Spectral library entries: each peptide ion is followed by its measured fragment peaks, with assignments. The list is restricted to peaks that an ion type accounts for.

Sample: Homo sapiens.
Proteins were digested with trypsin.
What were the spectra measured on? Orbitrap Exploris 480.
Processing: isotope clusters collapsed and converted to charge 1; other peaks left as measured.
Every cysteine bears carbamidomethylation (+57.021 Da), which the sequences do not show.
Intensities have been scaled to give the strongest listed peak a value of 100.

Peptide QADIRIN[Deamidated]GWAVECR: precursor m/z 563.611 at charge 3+
• 159.092 → 75 immonium W
• 172.108 → 13 a_2
• 175.119 → 24 y_1
• 183.076 → 16 b_2-NH3
• 297.119 → 14 b_3-H2O
• 335.149 → 53 y_2
• 464.192 → 56 y_3
• 498.303 → 19 int. DIRI
• 566.306 → 16 b_5-H2O
• 567.289 → 20 b_5-NH3
• 634.297 → 87 y_5
• 794.414 → 100 b_7-H2O
• 852.422 → 46 b_8-NH3
• 877.397 → 91 y_7
• 1038.501 → 14 b_9-NH3
• 1374.697 → 58 y_11
• 1489.723 → 45 y_12
• 1560.756 → 23 y_13
ID confidence: 95%